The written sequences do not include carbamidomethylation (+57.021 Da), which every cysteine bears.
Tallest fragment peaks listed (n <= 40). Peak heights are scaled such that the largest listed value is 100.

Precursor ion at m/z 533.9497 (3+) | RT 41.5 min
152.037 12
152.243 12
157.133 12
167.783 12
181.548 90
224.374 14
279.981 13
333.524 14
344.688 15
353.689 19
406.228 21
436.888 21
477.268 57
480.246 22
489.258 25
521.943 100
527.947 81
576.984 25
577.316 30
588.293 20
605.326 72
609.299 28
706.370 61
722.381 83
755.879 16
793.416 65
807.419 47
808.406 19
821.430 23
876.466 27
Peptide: ALAHSEIATTQAASTK
Estimated confidence: fairly high
Modifications: none | Chemical formula: C67H114N20O25 | Monoisotopic mass: 1598.8264 Da | Backbone bonds with an ion: 7 of 15 | Cleavage: one end was not made by the enzyme
Fragment matches:
- 722.381: b7
- 527.947: precursor-H2O 3+
- 605.326: y6
- 793.416: b8
- 706.370: y7
- 477.268: y5
- 807.419: y8
- 609.299: b6
- 489.258: b10-H2O 2+
- 406.228: y4
- 588.293: y6-NH3
- 353.689: y7 2+
- 344.688: y7-H2O 2+
- 157.133: a2

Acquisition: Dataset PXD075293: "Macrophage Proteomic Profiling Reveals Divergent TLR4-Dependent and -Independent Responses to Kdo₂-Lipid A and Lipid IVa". Material from Mus musculus was analysed. Sample conditions: strain: immortalized bone-marrow-derived macrophages (iBMDM); material: cells; genotype: AOAH knockout; treatment: Pam3CSK4 priming then transfected Kdo2-lipid A (double stimulation); time: 6 h priming then 24 h transfection. Proteolysis was carried out with trypsin. Instrument: LTQ Orbitrap Elite, HCD.